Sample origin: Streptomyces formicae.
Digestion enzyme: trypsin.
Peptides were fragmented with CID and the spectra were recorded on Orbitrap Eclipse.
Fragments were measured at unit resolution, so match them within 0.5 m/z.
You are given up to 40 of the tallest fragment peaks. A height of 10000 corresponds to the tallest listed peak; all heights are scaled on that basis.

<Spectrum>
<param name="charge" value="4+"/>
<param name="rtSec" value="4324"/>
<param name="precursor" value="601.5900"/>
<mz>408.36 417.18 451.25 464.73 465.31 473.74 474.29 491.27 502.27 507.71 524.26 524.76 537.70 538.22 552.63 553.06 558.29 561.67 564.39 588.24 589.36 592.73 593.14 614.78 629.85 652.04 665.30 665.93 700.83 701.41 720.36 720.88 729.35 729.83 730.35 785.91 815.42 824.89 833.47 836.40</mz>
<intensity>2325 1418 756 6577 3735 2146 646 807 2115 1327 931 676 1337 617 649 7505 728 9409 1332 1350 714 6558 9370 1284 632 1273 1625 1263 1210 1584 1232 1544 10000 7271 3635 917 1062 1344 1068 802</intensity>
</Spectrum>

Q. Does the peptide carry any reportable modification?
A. Yes. Modification list: a TMTpro tag on the N-terminus and a TMTpro tag on K16.

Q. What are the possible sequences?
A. [+304.2071]-GELQTIGATTLDEYRK[+304.2071], 99%

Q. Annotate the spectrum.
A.
* 451.25 = y1+
* 491.27 = b2+
* 537.70 = b8++
* 558.29 = y12+++
* 564.39 = y6++
* 588.24 = b9++
* 629.85 = b10-H2O++
* 665.30 = y8++
* 700.83 = y9++
* 729.35 = y10++
* 785.91 = y11++
* 815.42 = b5-H2O+
* 833.47 = b5+
* 836.40 = y12++

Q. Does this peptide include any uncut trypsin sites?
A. The missed-cleavage count is 1, with no cut after R15.

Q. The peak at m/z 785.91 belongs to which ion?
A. Assignment for m/z 785.91: y11++, i.e. the last 11 residues (IGATTLDEYRK), charge 2+.

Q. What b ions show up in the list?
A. b2, b5, b8 and b9.

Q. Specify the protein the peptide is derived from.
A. ATP-dependent Clp protease ATP-binding subunit (J4032_02715, A0ABY3WDC2), residues 312 to 327 (other genes whose proteins hold it: 1).